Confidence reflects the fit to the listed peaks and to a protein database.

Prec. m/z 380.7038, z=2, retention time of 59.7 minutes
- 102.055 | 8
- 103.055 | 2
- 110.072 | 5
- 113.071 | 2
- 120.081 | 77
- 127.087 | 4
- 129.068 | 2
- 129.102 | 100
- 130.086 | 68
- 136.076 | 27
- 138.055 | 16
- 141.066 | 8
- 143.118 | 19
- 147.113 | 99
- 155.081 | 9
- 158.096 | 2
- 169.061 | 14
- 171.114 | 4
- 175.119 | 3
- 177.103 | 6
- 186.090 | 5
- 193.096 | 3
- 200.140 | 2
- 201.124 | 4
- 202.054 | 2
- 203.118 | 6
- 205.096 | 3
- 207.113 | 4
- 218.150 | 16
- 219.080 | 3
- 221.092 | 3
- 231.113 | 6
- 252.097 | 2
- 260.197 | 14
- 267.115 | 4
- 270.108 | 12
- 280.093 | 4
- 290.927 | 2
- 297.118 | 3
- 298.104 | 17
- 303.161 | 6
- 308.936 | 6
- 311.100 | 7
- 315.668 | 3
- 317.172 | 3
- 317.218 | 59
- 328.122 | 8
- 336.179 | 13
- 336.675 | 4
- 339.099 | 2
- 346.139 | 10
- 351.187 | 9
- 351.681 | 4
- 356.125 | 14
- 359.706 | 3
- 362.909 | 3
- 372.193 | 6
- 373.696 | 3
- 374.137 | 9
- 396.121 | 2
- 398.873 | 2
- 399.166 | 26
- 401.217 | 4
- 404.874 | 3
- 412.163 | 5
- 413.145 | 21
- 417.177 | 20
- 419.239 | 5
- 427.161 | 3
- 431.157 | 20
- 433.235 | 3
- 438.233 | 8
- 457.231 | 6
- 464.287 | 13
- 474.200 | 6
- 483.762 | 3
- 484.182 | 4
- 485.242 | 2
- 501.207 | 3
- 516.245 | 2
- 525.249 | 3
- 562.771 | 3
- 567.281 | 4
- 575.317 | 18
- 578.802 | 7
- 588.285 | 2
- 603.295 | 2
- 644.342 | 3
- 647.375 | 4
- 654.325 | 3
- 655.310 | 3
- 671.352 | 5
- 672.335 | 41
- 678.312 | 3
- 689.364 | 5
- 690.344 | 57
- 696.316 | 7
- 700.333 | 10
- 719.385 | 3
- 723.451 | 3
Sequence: ANE(-h2o)FGIK
Match probability: 90%
Monoisotopic mass: 759.3915 Da | Precursor mass error: +2.0 ppm | Matched intensity: 53% | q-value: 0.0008 | Protein: Prohibitin-1 (PHB1, P40961) | Residues: 160-166 | Species: Saccharomyces cerevisiae
Peak labels: 129.102 [y1-H2O], 147.113 [y1], 120.081 [imm(F)], 130.086 [y1-NH3], 317.218 [y3], 672.335 [y6-NH3], 143.118 [GI-CO internal], 575.317 [y5], 169.061 [b2-NH3], 260.197 [y2], 464.287 [y4], 336.179 [y6-H2O²⁺], 372.193 [precursor-NH3²⁺], 177.103 [FG-CO internal], 671.352 [y6-H2O], 186.090 [b2], 689.364 [y6], 484.182 [b5-NH3], 336.675 [y6-NH3²⁺], 280.093 [b3-NH3], 171.114 [GI internal], 297.118 [b3], 501.207 [b5], 427.161 [b4-NH3], 205.096 [FG internal]

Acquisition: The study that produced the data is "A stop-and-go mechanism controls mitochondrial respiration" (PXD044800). The sample analysed here came from Saccharomyces cerevisiae. Sample details: material: mitochondria. Enzyme: trypsin. Acquisition was done on Orbitrap Exploris 480.